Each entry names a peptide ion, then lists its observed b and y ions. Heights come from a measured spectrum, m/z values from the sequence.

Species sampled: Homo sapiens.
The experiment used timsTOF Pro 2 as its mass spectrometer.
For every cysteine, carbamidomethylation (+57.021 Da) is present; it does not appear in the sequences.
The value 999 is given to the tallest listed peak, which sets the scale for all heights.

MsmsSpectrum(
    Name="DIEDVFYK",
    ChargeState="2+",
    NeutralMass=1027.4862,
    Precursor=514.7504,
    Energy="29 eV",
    ms2={
    229.118: (261, "b2+"),
    310.176: (186, "y2+"),
    457.245: (355, "y3+"),
    473.188: (128, "b4+"),
    556.313: (280, "y4+"),
    572.256: (152, "b5+"),
    671.340: (314, "y5+"),
    800.383: (999, "y6+"),
    913.467: (111, "y7+")
}
)

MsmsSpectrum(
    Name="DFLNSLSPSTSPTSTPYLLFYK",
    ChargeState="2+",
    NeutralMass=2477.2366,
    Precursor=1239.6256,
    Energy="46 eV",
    ms2={
    310.176: (999, "y2+"),
    457.245: (505, "y3+"),
    490.230: (313, "b4+"),
    570.329: (292, "y4+"),
    577.262: (298, "b5+"),
    683.413: (308, "y5+"),
    690.346: (462, "b6+"),
    777.378: (330, "b7+"),
    943.529: (361, "y7+"),
    1044.576: (436, "y8+"),
    1149.542: (308, "b11+"),
    1329.709: (298, "y11+"),
    1416.741: (425, "y12+")
}
)

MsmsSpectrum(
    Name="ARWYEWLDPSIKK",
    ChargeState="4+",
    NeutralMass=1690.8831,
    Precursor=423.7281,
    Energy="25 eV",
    ms2={
    388.292: (632, "y3+"),
    493.787: (854, "y8++"),
    572.377: (999, "y5+"),
    577.288: (683, "b4+"),
    687.404: (845, "y6+"),
    706.331: (538, "b5+"),
    800.488: (401, "y7+")
}
)

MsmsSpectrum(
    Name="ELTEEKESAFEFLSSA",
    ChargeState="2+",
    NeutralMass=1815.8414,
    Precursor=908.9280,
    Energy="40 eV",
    ms2={
    243.134: (401, "b2+"),
    264.119: (713, "y3+"),
    344.182: (713, "b3+"),
    377.203: (401, "y4+"),
    473.224: (554, "b4+"),
    524.271: (891, "y5+"),
    602.267: (445, "b5+"),
    653.314: (636, "y6+"),
    730.362: (643, "b6+"),
    800.383: (375, "y7+"),
    859.404: (611, "b7+"),
    871.420: (216, "y8+"),
    946.436: (375, "b8+"),
    958.452: (115, "y9+"),
    1017.474: (484, "b9+"),
    1087.494: (522, "y10+"),
    1164.542: (986, "b10+"),
    1215.589: (242, "y11+"),
    1293.584: (395, "b11+"),
    1344.632: (554, "y12+"),
    1440.653: (999, "b12+"),
    1473.674: (439, "y13+"),
    1553.737: (286, "b13+"),
    1574.722: (312, "y14+"),
    1640.769: (414, "b14+")
}
)

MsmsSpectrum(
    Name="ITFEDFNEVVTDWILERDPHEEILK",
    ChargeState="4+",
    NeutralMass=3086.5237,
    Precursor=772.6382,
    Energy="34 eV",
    ms2={
    433.243: (953, "y7++"),
    491.250: (121, "b4+"),
    568.807: (589, "y9++"),
    606.277: (508, "b5+"),
    631.366: (75, "y5+"),
    633.328: (803, "y10++"),
    689.870: (647, "y11++"),
    746.412: (710, "y12++"),
    753.345: (502, "b6+"),
    768.425: (473, "y6+"),
    839.452: (549, "y13++"),
    865.478: (629, "y7+"),
    867.388: (439, "b7+"),
    896.965: (121, "y14++"),
    947.489: (445, "y15++"),
    996.431: (375, "b8+"),
    997.023: (999, "y16++"),
    1046.557: (618, "y17++"),
    1095.499: (306, "b9+"),
    1111.079: (491, "y18++"),
    1160.560: (358, "b19++"),
    1168.100: (479, "y19++"),
    1241.634: (497, "y20++"),
    1299.148: (450, "y21++"),
    1363.669: (243, "y22++")
}
)

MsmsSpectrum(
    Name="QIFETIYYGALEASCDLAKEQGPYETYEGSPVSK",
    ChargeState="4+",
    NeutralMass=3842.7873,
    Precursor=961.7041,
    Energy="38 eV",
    ms2={
    242.150: (999, "b2+"),
    333.213: (440, "y3+"),
    430.266: (453, "y4+"),
    433.716: (559, "y8++"),
    517.298: (346, "y5+"),
    518.261: (140, "b4+"),
    548.761: (793, "y10++"),
    574.320: (799, "y6+"),
    630.293: (673, "y11++"),
    678.820: (866, "y12++"),
    703.362: (200, "y7+"),
    707.330: (693, "y13++"),
    732.393: (266, "b6+"),
    866.425: (500, "y8+"),
    895.456: (573, "b7+"),
    899.928: (779, "y16++"),
    935.447: (899, "y17++"),
    967.473: (146, "y9+"),
    1049.502: (653, "y19++"),
    1058.519: (726, "b8+"),
    1096.516: (679, "y10+"),
    1129.518: (619, "y20++"),
    1152.049: (480, "b20++"),
    1173.034: (313, "y21++"),
    1186.578: (380, "b10+"),
    1208.552: (893, "y22++"),
    1216.078: (593, "b21++"),
    1259.579: (400, "y11+"),
    1273.074: (380, "y23++"),
    1299.662: (486, "b11+"),
    1329.616: (340, "y24++"),
    1356.632: (286, "y12+"),
    1413.653: (466, "y13+"),
    1428.705: (60, "b12+"),
    1499.742: (80, "b13+"),
    1586.774: (333, "b14+")
}
)

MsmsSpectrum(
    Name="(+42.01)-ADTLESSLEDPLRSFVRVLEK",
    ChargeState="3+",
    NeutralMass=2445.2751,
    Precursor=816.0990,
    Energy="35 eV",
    ms2={
    330.130: (552, "b3+"),
    443.214: (782, "b4+"),
    572.256: (489, "b5+"),
    672.411: (922, "y11++"),
    729.925: (482, "y12++"),
    794.446: (999, "y13++"),
    850.988: (922, "y14++"),
    894.504: (643, "y15++"),
    938.020: (880, "y16++"),
    1002.542: (643, "y17++"),
    1059.084: (685, "y18++"),
    1150.592: (203, "b20++")
}
)

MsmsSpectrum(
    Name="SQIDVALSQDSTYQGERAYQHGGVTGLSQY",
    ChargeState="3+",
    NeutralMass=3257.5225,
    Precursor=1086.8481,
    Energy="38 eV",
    ms2={
    216.098: (649, "b2+"),
    543.277: (512, "b5+"),
    567.277: (150, "y5+"),
    614.314: (331, "b6+"),
    668.325: (693, "y6+"),
    727.398: (537, "b7+"),
    814.430: (674, "b8+"),
    833.403: (599, "y15++"),
    861.913: (306, "y16++"),
    881.436: (256, "y9+"),
    925.943: (562, "y17++"),
    939.945: (381, "b17++"),
    942.489: (531, "b9+"),
    1266.573: (662, "y23++"),
    1296.110: (612, "b24++"),
    1323.115: (575, "y24++"),
    1358.634: (943, "y25++"),
    1408.168: (999, "y26++"),
    1408.659: (649, "b13+"),
    1431.686: (400, "b27++"),
    1465.681: (437, "y27++"),
    1522.223: (269, "y28++")
}
)

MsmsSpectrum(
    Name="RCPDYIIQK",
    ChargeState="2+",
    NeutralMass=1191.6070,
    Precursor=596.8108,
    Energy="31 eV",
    ms2={
    317.139: (680, "b2+"),
    388.255: (600, "y3+"),
    529.219: (478, "b4+"),
    664.403: (413, "y5+"),
    692.282: (539, "b5+"),
    805.366: (520, "b6+"),
    876.483: (375, "y7+"),
    918.450: (999, "b7+"),
    1036.513: (413, "y8+"),
    1046.509: (375, "b8+")
}
)

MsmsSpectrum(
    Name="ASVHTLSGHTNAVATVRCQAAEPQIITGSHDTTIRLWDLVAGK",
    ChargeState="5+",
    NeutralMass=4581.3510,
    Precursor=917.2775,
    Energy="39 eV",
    ms2={
    445.728: (180, "b9++"),
    496.251: (724, "b5+"),
    553.273: (461, "b11++"),
    588.791: (754, "b12++"),
    602.351: (455, "y6+"),
    638.326: (766, "b13++"),
    724.368: (461, "b15++"),
    753.389: (365, "b8+"),
    856.460: (999, "y15++"),
    884.971: (562, "y16++"),
    890.448: (580, "b9+"),
    935.495: (616, "y17++"),
    992.037: (562, "y18++"),
    1048.579: (275, "y19++"),
    1105.538: (520, "b11+"),
    1112.608: (371, "y20++"),
    1131.556: (754, "b22++"),
    1161.134: (437, "y21++"),
    1244.111: (790, "b24++")
}
)

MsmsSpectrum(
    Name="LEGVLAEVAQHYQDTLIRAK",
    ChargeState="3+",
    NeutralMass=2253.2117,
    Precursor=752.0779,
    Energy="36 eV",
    ms2={
    243.134: (119, "b2+"),
    300.155: (298, "b3+"),
    374.251: (68, "y3+"),
    399.224: (352, "b4+"),
    487.335: (89, "y4+"),
    512.308: (173, "b5+"),
    554.311: (57, "y9++"),
    583.345: (70, "b6+"),
    600.419: (122, "y5+"),
    622.841: (223, "y10++"),
    655.841: (66, "b12++"),
    686.870: (104, "y11++"),
    701.467: (68, "y6+"),
    712.388: (161, "b7+"),
    722.389: (221, "y12++"),
    771.923: (318, "y13++"),
    811.456: (55, "b8+"),
    816.494: (81, "y7+"),
    827.907: (192, "b15++"),
    836.444: (260, "y14++"),
    871.963: (713, "y15++"),
    928.505: (999, "y16++"),
    944.552: (213, "y8+"),
    978.039: (200, "y17++"),
    1006.550: (814, "y18++"),
    1010.552: (60, "b10+"),
    1054.560: (111, "b19++"),
    1071.071: (294, "y19++"),
    1107.616: (141, "y9+"),
    1244.675: (103, "y10+"),
    1372.733: (21, "y11+"),
    1443.770: (23, "y12+")
}
)

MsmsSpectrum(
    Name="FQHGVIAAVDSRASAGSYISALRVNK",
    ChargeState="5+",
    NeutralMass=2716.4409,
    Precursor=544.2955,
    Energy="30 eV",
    ms2={
    394.243: (612, "y7++"),
    413.193: (531, "b3+"),
    470.215: (481, "b4+"),
    516.325: (350, "y4+"),
    532.317: (718, "y9++"),
    563.288: (580, "b11++"),
    569.283: (849, "b5+"),
    604.343: (631, "y11++"),
    629.409: (362, "y5+"),
    682.367: (400, "b6+"),
    700.446: (899, "y6+"),
    718.896: (531, "y14++"),
    753.404: (418, "b7+"),
    787.478: (624, "y7+"),
    824.441: (575, "b8+"),
    897.977: (999, "y17++"),
    900.562: (156, "y8+"),
    1063.626: (119, "y9+"),
    1125.569: (375, "b11+")
}
)

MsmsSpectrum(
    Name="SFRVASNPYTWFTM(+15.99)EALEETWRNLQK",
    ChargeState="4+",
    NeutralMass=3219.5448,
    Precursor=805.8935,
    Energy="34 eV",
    ms2={
    381.698: (489, "b7++"),
    430.225: (999, "b8++"),
    511.756: (344, "b9++"),
    561.314: (434, "b5+"),
    562.280: (748, "b10++"),
    648.346: (276, "b6+"),
    762.389: (642, "b7+"),
    832.409: (408, "y13++"),
    882.933: (315, "y14++"),
    956.467: (451, "y15++"),
    1022.505: (349, "b9+"),
    1049.507: (429, "y16++"),
    1074.569: (259, "y8+"),
    1100.031: (395, "y17++"),
    1123.553: (319, "b10+"),
    1203.612: (315, "y9+"),
    1309.632: (140, "b11+")
}
)

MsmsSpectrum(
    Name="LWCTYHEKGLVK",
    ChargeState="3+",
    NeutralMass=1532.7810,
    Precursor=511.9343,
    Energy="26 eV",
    ms2={
    300.171: (327, "b2+"),
    405.745: (280, "y7++"),
    431.189: (155, "b6++"),
    460.201: (172, "b3+"),
    487.277: (240, "y8++"),
    537.801: (327, "y9++"),
    561.249: (72, "b4+"),
    617.816: (999, "y10++"),
    644.811: (257, "b10++"),
    673.424: (235, "y6+"),
    694.345: (280, "b11++"),
    710.856: (539, "y11++"),
    810.483: (142, "y7+"),
    973.547: (117, "y8+"),
    1074.594: (127, "y9+"),
    1234.625: (130, "y10+")
}
)